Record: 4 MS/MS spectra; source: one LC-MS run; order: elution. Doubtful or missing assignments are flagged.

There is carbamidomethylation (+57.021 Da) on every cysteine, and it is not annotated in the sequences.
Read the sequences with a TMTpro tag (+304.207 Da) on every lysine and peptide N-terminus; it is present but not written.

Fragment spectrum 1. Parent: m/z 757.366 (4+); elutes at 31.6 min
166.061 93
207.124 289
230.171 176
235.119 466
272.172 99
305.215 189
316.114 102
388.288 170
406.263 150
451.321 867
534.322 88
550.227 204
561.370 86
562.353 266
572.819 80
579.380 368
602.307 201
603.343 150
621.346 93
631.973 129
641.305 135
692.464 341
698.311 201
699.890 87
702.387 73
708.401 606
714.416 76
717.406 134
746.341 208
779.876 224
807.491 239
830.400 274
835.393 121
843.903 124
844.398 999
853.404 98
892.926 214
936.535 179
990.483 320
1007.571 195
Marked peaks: no assignments
Match: no confident match

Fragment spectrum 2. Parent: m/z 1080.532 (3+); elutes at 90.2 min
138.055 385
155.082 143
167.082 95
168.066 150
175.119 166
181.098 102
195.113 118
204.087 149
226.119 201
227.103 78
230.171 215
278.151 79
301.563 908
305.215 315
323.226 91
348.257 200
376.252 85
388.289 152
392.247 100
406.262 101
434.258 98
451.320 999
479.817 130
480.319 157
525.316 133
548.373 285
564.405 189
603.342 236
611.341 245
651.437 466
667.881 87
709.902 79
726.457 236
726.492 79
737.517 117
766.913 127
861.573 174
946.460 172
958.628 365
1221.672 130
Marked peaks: no assignments
Match: not identified

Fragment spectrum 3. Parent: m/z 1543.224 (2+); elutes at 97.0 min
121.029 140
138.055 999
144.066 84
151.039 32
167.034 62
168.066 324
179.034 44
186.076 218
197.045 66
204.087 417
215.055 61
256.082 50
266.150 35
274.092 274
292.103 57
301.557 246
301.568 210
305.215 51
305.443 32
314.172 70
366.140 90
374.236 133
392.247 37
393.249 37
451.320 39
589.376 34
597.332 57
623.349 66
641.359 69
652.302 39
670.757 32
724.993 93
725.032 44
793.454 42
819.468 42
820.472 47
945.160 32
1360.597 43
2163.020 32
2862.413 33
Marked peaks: no assignments
Match: not identified

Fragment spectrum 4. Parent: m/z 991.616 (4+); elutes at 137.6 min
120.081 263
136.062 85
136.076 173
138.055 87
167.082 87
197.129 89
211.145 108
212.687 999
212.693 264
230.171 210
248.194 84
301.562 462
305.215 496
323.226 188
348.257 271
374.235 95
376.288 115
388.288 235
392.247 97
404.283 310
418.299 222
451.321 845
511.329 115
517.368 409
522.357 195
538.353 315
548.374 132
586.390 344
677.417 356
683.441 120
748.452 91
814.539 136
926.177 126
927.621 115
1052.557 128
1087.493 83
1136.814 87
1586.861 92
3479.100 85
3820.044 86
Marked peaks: no assignments
Match: no reliable match

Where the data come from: Sample species: Mus musculus. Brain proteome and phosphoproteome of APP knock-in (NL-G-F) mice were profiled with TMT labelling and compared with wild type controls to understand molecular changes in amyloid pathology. Brains lysed, digested, labeled with 16 TMT tags and pooled; basic pH RP fractionation, 95% phosphopeptide enrichment and 5% whole proteome; nano-LC 2.5 h (proteome) or 4 h (phospho) gradient on Q Exactive HF. Experimental condition: material: brain. Enzyme used for proteolysis: trypsin. Instrument: Q Exactive HF, HCD.